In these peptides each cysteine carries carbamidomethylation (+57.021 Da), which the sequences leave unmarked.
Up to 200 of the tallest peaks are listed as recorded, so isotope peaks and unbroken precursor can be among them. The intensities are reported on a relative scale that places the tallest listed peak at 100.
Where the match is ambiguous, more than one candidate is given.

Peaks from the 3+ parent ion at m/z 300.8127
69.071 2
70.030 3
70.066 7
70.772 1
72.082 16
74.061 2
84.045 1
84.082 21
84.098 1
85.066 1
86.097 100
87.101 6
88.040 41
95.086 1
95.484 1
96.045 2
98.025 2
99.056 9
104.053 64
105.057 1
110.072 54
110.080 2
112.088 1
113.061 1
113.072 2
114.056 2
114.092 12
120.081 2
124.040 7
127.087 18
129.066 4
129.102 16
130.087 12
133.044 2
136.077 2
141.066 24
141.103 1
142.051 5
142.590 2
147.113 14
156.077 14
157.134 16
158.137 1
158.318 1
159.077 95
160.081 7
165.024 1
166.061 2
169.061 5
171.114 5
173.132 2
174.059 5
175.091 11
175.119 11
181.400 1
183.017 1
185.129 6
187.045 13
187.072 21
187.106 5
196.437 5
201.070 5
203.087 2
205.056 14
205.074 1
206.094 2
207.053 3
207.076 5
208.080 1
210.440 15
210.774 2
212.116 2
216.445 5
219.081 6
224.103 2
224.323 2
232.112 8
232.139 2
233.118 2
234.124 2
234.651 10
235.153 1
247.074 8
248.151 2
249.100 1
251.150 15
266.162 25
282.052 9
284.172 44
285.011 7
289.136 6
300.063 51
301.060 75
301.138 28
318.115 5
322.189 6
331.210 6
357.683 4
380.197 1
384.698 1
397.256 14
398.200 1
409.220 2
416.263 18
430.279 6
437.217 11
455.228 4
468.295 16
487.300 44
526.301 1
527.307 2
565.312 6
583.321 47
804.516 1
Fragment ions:
| m/z | ion |
|---|---|
| 74.061 | y1++ |
| 84.082 | immonium K-NH3 |
| 86.097 | immonium L/I |
| 87.101 | immonium L/I 13C |
| 88.040 | a1 |
| 104.053 | immonium M |
| 105.057 | immonium M 13C |
| 110.072 | immonium H |
| 129.102 | y1-H2O |
| 130.087 | y1-NH3 |
| 142.590 | y2++ |
| 147.113 | y1 |
| 157.134 | internal AI-CO |
| 158.137 | internal AI-CO 13C |
| 159.077 | a2 |
| 160.081 | a2 13C |
| 169.061 | b2-H2O |
| 175.091 | internal AM-CO |
| 185.129 | internal AI |
| 187.072 | b2 |
| 203.087 | internal AM |
| 219.081 | internal MD-CO |
| 234.651 | y4++ |
| 235.153 | y4++ 13C |
| 247.074 | internal MD |
| 251.150 | internal IH |
| 266.162 | y2-H2O |
| 284.172 | y2 |
| 318.115 | b3 |
| 322.189 | internal AIH |
| 357.683 | y6++ |
| 397.256 | y3 |
| 437.217 | internal DAIH |
| 468.295 | y4 |
| 565.312 | y5-H2O |
| 583.321 | y5 |
Sequence: DAMDAIHK - 99%
Mods: none
Molecular formula: C37H61N11O13S
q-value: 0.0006
Organism: Sordaria macrospora
Measured neutral mass: 899.416 Da
Order not fixed by the main ion series: D1-A2

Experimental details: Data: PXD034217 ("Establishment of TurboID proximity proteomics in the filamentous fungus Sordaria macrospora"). The sample is from Sordaria macrospora. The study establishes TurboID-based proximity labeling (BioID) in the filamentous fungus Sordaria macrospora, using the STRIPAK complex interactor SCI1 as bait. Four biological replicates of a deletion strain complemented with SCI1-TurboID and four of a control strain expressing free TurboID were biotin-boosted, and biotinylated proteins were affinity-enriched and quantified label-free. Sample conditions: material: mycelium; medium: Sordaria Westergaard's medium with 50 nM biotin and 40 mg/L arginine; time: 4 days growth; treatment: biotin boost 10 µM, 30 min; extract: biotin affinity purification (Strep-Tactin). Protease used: trypsin. Instrument used: Q Exactive HF. Where isotope peaks gave a fragment's charge, it was converted to its singly charged m/z.